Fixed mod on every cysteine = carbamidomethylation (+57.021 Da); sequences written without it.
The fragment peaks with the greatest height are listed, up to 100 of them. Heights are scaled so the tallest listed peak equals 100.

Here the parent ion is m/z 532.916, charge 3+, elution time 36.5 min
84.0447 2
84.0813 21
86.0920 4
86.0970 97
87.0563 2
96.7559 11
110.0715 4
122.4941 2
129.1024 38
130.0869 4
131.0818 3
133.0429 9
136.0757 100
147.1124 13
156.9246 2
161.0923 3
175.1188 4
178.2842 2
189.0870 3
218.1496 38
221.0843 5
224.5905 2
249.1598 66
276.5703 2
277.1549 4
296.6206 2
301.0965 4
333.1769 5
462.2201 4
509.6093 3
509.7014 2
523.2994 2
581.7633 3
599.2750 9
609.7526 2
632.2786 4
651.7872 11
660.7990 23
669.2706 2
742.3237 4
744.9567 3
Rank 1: LYGTCSTSKHEDAK
Confidence in the match: 99%
Runners-up: -
Monoisotopic mass: 1595.7250 Da | Share of listed intensity explained: 89% | Cleavages seen: 9 of 13 | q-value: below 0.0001 | Source protein: Enoyl reductase (ER) domain-containing protein (TRIADDRAFT_13142, B3S5H8) | Residues: 168-181 | Observed mass: 1595.726 Da | Order taken from the database: C5-K9
Peak labels: 84.0447: imm E-H2O, 84.0813: imm K-NH3, 86.0970: imm L/I, 110.0715: imm H, 129.1024: y1-H2O, 130.0869: y1-NH3, 133.0429: imm C(cam), 136.0757: imm Y, 147.1124: y1, 161.0923: internal ST-CO, 189.0870: internal ST, 218.1496: y2, 249.1598: a2, 277.1549: b2, 333.1769: y3, 462.2201: y4, 581.7633: y10 2+, 599.2750: y5, 632.2786: y11 2+, 651.7872: y12-H2O 2+, 660.7990: y12 2+, 742.3237: y13 2+

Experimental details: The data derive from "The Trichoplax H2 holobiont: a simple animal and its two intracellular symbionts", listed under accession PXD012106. organism=Trichoplax sp. H2. The peptides come from proteins digested with trypsin. Peptides were fragmented with HCD and the spectra were recorded on Q Exactive.